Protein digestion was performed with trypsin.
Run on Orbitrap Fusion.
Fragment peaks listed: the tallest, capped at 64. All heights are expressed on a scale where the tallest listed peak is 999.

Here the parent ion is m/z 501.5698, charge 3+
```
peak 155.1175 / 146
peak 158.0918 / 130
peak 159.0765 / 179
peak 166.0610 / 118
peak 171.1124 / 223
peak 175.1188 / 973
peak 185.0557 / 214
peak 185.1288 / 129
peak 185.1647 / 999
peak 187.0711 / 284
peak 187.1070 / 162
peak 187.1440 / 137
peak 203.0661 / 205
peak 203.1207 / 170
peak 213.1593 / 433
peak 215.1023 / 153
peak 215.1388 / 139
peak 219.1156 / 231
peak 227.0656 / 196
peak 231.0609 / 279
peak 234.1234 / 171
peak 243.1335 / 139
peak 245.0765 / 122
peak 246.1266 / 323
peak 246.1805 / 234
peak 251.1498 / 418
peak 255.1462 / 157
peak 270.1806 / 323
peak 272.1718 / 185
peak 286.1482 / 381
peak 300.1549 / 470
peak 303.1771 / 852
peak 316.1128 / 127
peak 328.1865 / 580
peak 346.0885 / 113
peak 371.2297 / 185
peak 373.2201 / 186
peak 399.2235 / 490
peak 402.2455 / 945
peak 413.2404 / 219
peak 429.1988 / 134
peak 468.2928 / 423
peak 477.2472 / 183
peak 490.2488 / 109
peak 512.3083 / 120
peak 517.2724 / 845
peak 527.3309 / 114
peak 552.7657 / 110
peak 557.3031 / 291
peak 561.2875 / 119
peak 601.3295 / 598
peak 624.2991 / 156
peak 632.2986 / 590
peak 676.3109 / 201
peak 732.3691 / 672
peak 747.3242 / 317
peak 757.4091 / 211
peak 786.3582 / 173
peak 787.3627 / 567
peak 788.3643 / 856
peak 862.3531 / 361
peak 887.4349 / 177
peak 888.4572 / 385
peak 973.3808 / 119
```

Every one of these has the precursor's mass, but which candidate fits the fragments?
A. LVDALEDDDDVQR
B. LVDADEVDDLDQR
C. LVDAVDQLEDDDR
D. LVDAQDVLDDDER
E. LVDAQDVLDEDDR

The peptide is LVDALEDDDDVQR (A).

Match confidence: confident
Peak annotations: y1 175.12, y2 303.18, y3 402.25, y4 517.27, y5 632.30, y6 747.32, y7 862.35, b2 213.16, b3 328.19, b4 399.22, b5 512.31, y1-NH3 158.09, y2-NH3 286.15, y8-H2O 973.38, a2 185.16, a4 371.23, internal DA-CO 159.08, internal AL 185.13, internal DA 187.07, internal VD-CO 187.11, internal DD-CO 203.07, internal VD 215.10, internal LE-CO 215.14, internal ED-H2O 227.07, internal DD 231.06, internal LE 243.13, internal ED 245.08, internal DAL 300.15, internal DDD 346.09, internal DALE 429.20